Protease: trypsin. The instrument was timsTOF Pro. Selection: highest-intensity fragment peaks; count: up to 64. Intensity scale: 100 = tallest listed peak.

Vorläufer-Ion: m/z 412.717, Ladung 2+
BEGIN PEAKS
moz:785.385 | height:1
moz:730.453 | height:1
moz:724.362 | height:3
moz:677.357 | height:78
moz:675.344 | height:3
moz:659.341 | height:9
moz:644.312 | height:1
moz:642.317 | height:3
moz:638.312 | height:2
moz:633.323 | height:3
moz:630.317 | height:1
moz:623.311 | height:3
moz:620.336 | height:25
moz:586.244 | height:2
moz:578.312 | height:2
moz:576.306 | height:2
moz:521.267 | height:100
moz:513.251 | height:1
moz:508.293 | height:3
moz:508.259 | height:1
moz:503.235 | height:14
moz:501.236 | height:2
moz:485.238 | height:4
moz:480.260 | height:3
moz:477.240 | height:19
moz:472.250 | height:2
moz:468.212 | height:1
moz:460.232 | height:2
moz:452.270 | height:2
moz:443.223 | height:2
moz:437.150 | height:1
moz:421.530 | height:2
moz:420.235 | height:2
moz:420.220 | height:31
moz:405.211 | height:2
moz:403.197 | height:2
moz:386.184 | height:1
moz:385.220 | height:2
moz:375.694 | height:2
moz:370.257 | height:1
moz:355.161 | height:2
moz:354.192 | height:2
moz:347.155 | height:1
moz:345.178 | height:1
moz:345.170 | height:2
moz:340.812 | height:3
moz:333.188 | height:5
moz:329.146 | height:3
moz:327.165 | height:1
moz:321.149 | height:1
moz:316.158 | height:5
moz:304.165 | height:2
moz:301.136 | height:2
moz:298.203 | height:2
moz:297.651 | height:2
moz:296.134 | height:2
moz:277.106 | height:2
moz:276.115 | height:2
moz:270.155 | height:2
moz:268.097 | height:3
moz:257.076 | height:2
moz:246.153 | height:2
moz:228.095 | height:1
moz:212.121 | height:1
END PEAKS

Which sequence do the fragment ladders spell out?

The precursor m/z of 412.717 at charge 2+ translates to a neutral mass of 823.419 Da.

Beginning at water plus a proton (19.018), read the y ions from the C-terminus:
y2 246.153: +227.135 = perhaps A + R, or L/I + N, or Q + V (order unknown)
y3 333.188: +87.035 = S
y4 420.220: +87.032 = S
y5 521.267: +101.047 = T
y6 620.336: +99.069 = V
y7 677.357: +57.021 = G
From the final y ion to the full peptide (MH+): 147.07 = F

Take a proton (1.007) as the start and read the b series from the N-terminus:
b ion 304.165: +303.158 = perhaps F + R (order unknown)
b ion 405.211: +101.046 = T

What the steps support is FGVTSS[227.135 Da]; they leave the rest open.

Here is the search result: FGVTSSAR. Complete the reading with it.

Gap 227.135 -> AR (227.138)
Peptide mass: 823.419 Da (calculated).

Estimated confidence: very high
Annotation: y5 (521.27) | y7 (677.36) | y4 (420.22) | y6 (620.34) | y7-H2O (659.34) | y3-NH3 (316.16) | y3 (333.19) | b3 (304.17) | y4-NH3 (403.20) | b4 (405.21) | y2 (246.15) | internal GVTS (345.18) | internal TSSA (347.16)